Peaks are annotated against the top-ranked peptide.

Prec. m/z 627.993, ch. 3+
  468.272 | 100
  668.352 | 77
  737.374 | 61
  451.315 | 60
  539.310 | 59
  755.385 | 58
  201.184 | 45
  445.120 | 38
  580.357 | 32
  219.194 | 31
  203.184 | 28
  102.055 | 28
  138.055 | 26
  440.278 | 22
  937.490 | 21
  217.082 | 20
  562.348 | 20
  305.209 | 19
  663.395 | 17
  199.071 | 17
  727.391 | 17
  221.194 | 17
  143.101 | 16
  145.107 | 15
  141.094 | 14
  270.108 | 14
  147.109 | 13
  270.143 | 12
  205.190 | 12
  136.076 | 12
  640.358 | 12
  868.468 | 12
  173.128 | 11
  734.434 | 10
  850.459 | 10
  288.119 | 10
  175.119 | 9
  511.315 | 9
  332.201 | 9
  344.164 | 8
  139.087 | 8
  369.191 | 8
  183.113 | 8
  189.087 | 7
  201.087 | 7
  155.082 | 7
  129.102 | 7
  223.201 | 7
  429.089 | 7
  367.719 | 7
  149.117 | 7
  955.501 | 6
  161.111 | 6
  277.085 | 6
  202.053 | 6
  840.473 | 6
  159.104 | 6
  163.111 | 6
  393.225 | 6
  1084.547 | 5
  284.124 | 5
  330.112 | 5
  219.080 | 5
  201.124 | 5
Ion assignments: b1 = 468.272; b3 = 668.352; b4-H2O = 737.374; y1 = 451.315; b2 = 539.310; b4 = 755.385; y2 = 580.357; Imm-E = 102.055; a1 = 440.278; b6-H2O = 937.490; internal-ES = 217.082; y2-H2O = 562.348; tag ion = 305.209; y3-CH4SO = 663.395; internal-ES-H2O = 199.071; y3 = 727.391; internal-AES-H2O = 270.108; Imm-Y = 136.076; a3 = 640.358; b5 = 868.468; internal-SL-CO = 173.128; y4-CH4SO = 734.434; b5-H2O = 850.459; internal-AES = 288.119; a2 = 511.315; internal-SL-H2O = 183.113; internal-ES-CO = 189.087; internal-AE = 201.087; b6 = 955.501; internal-M(+15.99)E = 277.085; a5 = 840.473; b7 = 1084.547; internal-AM(+15.99) = 219.080; internal-SL = 201.124
Match: (+304.21)-YAESLSEAM(+15.99)EK(+304.21)
Assignment confidence: 0.99
Also possible: none found
Modifications: an iTRAQ 8-plex tag on the N-terminus, oxidation on M9 and an iTRAQ 8-plex tag on K11
Formula: C67[13C]14H132N18[15N]2O28S
Theoretical neutral mass: 1880.9651 Da
Bonds covered: 10 of 10
Source protein: Bridge-like lipid transfer protein family member 3A (Bltp3a, A0A8I5ZTR4)
Protein positions: 256-266
Neutral mass: 1880.957 Da

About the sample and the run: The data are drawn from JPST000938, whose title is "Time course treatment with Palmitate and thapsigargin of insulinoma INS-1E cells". In terms of species, the sample is from Rattus rattus. Sample details: material: INS-1E insulinoma cells; strain: INS-1E. Peptides were generated by digestion with trypsin. Data were collected with HCD fragmentation on LTQ Orbitrap Velos.